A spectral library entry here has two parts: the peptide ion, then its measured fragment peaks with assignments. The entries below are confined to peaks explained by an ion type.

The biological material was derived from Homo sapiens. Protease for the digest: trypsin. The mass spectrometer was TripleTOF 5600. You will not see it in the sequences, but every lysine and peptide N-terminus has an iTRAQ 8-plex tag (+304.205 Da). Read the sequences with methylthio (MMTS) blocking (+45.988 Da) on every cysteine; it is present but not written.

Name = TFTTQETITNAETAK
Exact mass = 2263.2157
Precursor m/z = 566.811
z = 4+
102.056|13% imm E
287.135|13% int. TNA
305.212|16% cleaved tag
406.259|28% b1
451.317|100% y1
522.354|57% y2
535.315|13% b2-H2O
553.325|35% b2
623.402|45% y3
654.375|14% b3
734.439|7% y4-H2O
737.415|8% b4-H2O
752.438|7% y4
755.412|8% p³⁺
1012.519|8% b6
1095.555|9% b7-H2O
1113.570|7% b7
END
Estimated confidence: very strong

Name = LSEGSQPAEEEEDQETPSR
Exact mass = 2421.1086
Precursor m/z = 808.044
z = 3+
158.090|8% y1-NH3
169.098|16% int. PA
175.119|22% y1
201.086|13% int. AE
258.110|7% int. QE
305.211|8% cleaved tag
341.193|7% y3-H2O
342.181|15% y3-NH3
359.202|100% y3
418.300|70% b1
427.180|10% int. PAEE
460.251|43% y4
487.315|12% b2-H2O
589.290|20% y5
634.368|25% b3
691.388|18% b4
700.334|12% y6-NH3
778.429|13% b5
832.363|19% y7
888.477|18% b6-H2O
906.484|70% b6
961.419|27% y8
1074.567|8% b8
1090.482|18% y9
1219.511|21% y10
1330.550|7% y11-H2O
1348.565|9% y11
END
Estimated confidence: very strong

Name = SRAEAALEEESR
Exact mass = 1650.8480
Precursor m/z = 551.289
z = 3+
102.057|13% imm E
112.089|8% imm R-NH3
158.092|21% y1-NH3
175.120|40% y1
244.138|9% y2-H2O
245.126|11% y2-NH3
262.152|49% y2
374.717|12% b4²⁺
391.193|11% y3
392.247|13% b1
520.242|17% y4
531.313|13% b2-NH3
566.824|12% b8²⁺
602.357|12% b3-NH3
649.281|15% y5
731.394|13% b4-NH3
762.373|16% y6
802.428|8% b5-NH3
833.416|7% y7
890.491|14% b6
1003.592|8% b7
1104.507|7% y10
1261.684|9% b9
1651.860|100% p
END
Estimated confidence: very strong